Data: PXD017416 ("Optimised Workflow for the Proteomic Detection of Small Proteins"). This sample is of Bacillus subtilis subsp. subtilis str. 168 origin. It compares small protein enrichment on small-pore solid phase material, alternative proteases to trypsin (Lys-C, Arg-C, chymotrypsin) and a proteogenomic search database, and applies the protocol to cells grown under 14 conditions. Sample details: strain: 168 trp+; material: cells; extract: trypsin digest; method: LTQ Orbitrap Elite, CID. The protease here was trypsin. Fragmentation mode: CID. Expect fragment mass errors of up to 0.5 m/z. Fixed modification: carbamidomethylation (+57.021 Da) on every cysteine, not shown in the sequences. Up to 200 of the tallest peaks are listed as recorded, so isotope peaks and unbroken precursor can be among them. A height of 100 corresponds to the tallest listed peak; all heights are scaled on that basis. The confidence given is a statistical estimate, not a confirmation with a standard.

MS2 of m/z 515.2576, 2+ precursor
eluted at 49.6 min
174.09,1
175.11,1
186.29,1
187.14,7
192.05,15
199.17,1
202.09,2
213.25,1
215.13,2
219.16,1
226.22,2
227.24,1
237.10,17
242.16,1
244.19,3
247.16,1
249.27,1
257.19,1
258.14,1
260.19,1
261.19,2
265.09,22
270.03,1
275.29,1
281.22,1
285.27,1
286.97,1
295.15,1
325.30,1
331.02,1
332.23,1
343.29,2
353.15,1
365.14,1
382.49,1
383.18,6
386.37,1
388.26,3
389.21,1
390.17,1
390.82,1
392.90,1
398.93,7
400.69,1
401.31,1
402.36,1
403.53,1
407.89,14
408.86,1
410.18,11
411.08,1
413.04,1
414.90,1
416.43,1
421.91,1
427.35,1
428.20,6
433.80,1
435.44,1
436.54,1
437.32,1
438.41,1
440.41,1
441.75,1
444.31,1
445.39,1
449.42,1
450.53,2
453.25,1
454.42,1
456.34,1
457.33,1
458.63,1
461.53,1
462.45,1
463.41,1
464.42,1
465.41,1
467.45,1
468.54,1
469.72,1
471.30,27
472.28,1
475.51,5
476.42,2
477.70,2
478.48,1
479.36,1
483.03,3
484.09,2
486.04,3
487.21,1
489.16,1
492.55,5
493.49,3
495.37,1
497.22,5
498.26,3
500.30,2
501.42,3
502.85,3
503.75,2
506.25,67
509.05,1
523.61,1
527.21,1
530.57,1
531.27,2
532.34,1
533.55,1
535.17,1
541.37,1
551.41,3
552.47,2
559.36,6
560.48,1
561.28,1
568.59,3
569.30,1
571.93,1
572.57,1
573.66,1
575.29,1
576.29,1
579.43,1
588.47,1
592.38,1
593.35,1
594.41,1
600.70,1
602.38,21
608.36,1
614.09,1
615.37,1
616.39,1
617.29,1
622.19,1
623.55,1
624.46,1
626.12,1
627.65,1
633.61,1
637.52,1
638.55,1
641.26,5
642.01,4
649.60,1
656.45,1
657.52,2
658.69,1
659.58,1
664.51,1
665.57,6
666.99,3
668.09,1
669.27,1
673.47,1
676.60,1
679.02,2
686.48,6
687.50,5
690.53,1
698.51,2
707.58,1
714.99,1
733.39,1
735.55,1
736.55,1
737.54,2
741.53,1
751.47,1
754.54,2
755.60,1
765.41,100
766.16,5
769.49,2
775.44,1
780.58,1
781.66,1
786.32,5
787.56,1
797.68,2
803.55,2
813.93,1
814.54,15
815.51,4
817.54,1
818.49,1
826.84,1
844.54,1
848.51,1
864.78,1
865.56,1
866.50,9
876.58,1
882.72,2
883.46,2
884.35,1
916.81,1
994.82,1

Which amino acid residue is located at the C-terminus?
Lysine, K.

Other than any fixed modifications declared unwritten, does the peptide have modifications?
No, there is none to report.

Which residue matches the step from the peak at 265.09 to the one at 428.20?
Measured gap 163.11 versus residue mass 163.06: a match to tyrosine (Y).

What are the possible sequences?
YTYMPINK [almost certain, 99%]

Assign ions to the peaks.
471.30 = y4, 602.38 = y5, 765.41 = y6, 383.18 = y6^2+, 866.50 = y7, 265.09 = b2, 428.20 = b3, 559.36 = b4, 769.49 = b6, 883.46 = b7, 244.19 = y2-NH3, 410.18 = b3-H2O, 237.10 = a2, 506.25 = parent-H2O^2+, 411.08 = b3-H2O isotope, 472.28 = y4 isotope, 560.48 = b4 isotope, 884.35 = b7 isotope

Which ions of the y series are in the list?
y4, y5, y6 and y7.

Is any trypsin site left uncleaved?
No missed sites.